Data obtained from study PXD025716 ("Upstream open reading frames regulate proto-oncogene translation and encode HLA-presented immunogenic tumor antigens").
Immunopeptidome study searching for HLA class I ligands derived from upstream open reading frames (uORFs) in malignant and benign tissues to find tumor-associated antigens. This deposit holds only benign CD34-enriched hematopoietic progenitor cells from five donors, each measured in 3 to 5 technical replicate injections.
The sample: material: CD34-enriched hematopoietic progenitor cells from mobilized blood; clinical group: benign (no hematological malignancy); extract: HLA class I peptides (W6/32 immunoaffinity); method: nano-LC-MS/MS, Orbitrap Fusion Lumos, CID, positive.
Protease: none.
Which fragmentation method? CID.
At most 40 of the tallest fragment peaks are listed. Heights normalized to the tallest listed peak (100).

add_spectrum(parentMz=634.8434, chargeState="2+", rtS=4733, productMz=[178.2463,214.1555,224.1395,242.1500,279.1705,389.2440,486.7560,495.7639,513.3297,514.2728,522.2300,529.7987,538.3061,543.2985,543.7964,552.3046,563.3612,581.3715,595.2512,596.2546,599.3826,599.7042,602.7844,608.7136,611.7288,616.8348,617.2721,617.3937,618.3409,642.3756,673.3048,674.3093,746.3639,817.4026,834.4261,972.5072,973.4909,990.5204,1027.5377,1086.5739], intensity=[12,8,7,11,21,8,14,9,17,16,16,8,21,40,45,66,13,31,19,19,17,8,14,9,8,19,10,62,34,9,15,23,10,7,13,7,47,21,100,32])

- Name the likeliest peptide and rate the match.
  QLPLAHSGWLF (confidence 99%)

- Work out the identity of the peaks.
  1027.5377 (y9) | 552.3046 (b10++) | 973.4909 (b9-NH3) | 543.7964 (b10-NH3++) | 543.2985 (b10-H2O++) | 1086.5739 (b10-NH3) | 990.5204 (b9) | 279.1705 (y2) | 514.2728 (y9++) | 486.7560 (b9-H2O++) | 242.1500 (b2) | 746.3639 (y6) | 495.7639 (b9++) | 642.3756 (b6-H2O) | 214.1555 (a2) | 972.5072 (b9-H2O) | 817.4026 (y7) | 224.1395 (b2-H2O)

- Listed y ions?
  y2, y6, y7 and y9.

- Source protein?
  DNA-directed RNA polymerase III subunit RPC4 (POLR3D, P05423), residues 179 to 189.

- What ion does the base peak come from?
  Peak m/z 1027.5377 -> y9: the last 9 residues (PLAHSGWLF), charge 1+.

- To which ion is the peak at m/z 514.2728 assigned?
  Ion: y9++. m/z: 514.2728. Corresponds to the last 9 residues (PLAHSGWLF), charge 2+.